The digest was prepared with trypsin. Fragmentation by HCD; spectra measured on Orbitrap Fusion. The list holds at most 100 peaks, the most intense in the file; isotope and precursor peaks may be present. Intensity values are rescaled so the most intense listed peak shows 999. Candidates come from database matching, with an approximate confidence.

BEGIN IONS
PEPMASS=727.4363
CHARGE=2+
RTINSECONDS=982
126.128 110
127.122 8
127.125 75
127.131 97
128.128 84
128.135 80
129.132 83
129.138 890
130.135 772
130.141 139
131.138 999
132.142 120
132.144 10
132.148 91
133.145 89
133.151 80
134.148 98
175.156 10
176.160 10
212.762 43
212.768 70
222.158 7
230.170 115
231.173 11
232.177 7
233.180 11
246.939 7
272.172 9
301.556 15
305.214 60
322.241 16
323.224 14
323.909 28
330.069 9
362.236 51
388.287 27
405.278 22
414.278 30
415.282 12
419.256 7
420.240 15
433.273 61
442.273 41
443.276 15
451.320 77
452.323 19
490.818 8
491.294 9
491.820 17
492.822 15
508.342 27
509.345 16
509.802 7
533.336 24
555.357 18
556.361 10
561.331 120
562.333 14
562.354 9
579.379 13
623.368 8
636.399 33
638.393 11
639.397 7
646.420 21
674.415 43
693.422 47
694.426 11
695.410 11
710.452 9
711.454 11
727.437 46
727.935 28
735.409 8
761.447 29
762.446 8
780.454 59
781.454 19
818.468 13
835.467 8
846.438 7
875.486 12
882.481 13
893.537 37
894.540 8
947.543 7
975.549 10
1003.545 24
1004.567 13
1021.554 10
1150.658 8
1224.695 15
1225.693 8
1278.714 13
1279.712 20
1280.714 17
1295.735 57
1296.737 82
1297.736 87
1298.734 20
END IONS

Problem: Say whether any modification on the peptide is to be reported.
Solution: Yes, a TMTpro tag on the N-terminus and a TMTpro tag on K9.

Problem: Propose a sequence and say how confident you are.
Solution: [TMTpro]-GAQLSGGQK[TMTpro]
Reliability: 0.99
Next best: none

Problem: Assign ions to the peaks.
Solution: tag reporter at 131.14; tag reporter at 129.14; tag reporter at 130.14; tag reporter at 130.14; b(3) at 561.33; tag reporter at 132.14; tag reporter at 126.13; tag reporter at 134.15; tag reporter at 127.13; tag reporter at 132.15; tag reporter at 133.15; tag reporter at 128.13; tag reporter at 129.13; tag reporter at 133.15; tag reporter at 128.14; y(1) at 451.32; tag reporter at 127.13; b(2) at 433.27; whole tag at 305.21; y(5) at 780.45; b(1) at 362.24; y(4) at 693.42; precursor^2 at 727.44; b(4) at 674.42; y(6) at 893.54; y(3) at 636.40; b(5) at 761.45; precursor^2 13C at 727.94; b(8) at 1003.55; a(3) at 533.34; a(2) at 405.28; a(4) at 646.42; y(5) 13C at 781.45; y(1) 13C at 452.32; b(3) 13C at 562.33; b(6) at 818.47; y(7)-NH3 at 1004.57; y(2) at 579.38; b(7) at 875.49; y(4) 13C at 694.43; tag reporter at 132.14; a(8) at 975.55; y(2)-NH3 at 562.35; b(5) 13C at 762.45; y(6) 13C at 894.54; tag reporter at 127.12

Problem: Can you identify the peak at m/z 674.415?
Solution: The peak at m/z 674.415 is assigned to b(4), which represents the first 4 residues (GAQL), charge 1+.